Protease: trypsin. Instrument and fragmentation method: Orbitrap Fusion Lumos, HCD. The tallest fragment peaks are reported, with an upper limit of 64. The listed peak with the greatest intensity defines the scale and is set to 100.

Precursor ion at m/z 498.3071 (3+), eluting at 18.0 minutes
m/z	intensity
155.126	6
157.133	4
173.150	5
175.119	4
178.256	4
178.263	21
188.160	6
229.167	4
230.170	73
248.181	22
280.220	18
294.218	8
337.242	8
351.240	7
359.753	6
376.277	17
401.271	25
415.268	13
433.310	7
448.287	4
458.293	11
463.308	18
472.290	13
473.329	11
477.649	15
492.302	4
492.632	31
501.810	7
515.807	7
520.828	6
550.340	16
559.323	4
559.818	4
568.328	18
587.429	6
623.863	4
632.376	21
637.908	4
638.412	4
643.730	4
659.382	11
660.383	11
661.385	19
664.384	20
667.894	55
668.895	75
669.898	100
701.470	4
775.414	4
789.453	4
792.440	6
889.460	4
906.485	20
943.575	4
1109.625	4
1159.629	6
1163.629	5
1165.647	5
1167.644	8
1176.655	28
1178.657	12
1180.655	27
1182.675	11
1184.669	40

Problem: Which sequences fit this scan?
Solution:
1) (tmt)-K(tmt)NQNSSK(tmt), probability 99%

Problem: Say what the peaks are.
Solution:
- 230.170: cleaved tag
- 294.218: b1 2+
- 351.240: b2 2+
- 376.277: y1
- 415.268: b3 2+
- 463.308: y2
- 472.290: b4 2+
- 492.302: precursor-H2O 3+
- 492.632: precursor-NH3 3+
- 515.807: b5 2+
- 550.340: y3
- 559.323: b6 2+
- 587.429: b1
- 664.384: y4
- 701.470: b2
- 775.414: y5-NH3
- 792.440: y5
- 889.460: y6-NH3
- 906.485: y6
- 943.575: b4